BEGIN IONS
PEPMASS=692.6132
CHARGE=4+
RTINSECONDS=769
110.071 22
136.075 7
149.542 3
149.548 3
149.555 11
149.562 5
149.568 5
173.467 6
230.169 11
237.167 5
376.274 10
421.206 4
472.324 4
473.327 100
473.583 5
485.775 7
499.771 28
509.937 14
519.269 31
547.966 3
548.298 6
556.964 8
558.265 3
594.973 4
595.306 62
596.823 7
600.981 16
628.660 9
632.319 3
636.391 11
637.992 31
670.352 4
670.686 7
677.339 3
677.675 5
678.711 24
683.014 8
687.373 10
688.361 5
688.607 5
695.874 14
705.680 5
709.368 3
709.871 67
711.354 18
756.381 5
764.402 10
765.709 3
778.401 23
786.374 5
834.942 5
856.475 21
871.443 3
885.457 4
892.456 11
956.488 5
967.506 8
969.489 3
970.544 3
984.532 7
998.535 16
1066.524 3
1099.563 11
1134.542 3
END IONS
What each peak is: {"imm(H)": 110.071, "imm(Y)": 136.075, "intact tag": 230.169, "y2++": 237.167, "y1": 376.274, "internal-PPPE": 421.206, "y2": 473.327, "b10+++": 473.583, "b6++": 499.771, "b11+++": 519.269, "b7++": 548.298, "b12+++": 556.964, "internal-PPPEH": 558.265, "b13+++": 595.306, "b8++": 596.823, "y3": 636.391, "b14+++": 637.992, "parent-NH3++++": 688.361, "parent-NH3++++ isotope": 688.607, "b10++": 709.871, "b16+++": 711.354, "b17+++": 765.709, "b11++": 778.401, "b12++": 834.942, "y5": 856.475, "y13++": 885.457, "b13++": 892.456, "b14++": 956.488, "y6-NH3": 967.506, "a6": 970.544, "y6": 984.532, "b6": 998.535, "b16++": 1066.524, "y7": 1099.563}
Ranking:
1. [TMT6plex]-YQRPSHPPPEHLDQYGYPK[TMT6plex] - very strong, 99%
Modifications: a TMT 6/10/11-plex tag on the N-terminus and a TMT 6/10/11-plex tag on K19
Formula: C122[13C]8H189N31[15N]2O34
Calculated monoisotopic mass: 2766.4284 Da
Mass error: -1.7 ppm
Share of listed intensity explained: 73%
Backbone bonds with an ion: 11 of 18
From protein: Peptidase C14 caspase domain-containing protein (CTHT_0074520, G0SI51)
Protein positions: 51-69
Observed mass: 2766.424 Da

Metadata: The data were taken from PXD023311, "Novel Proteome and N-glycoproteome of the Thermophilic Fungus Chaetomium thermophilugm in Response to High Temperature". Origin (species): Thermochaetoides thermophila. Recorded for this sample: strain: CGMCC 3.17990; material: mycelium; medium: CCM medium; time: 3 days growth; temperature: 30, 50 and 55 °C mixed in one TMT set; fraction: 4. Digestion enzyme: trypsin. Instrument: Q Exactive Plus (fragmentation by HCD).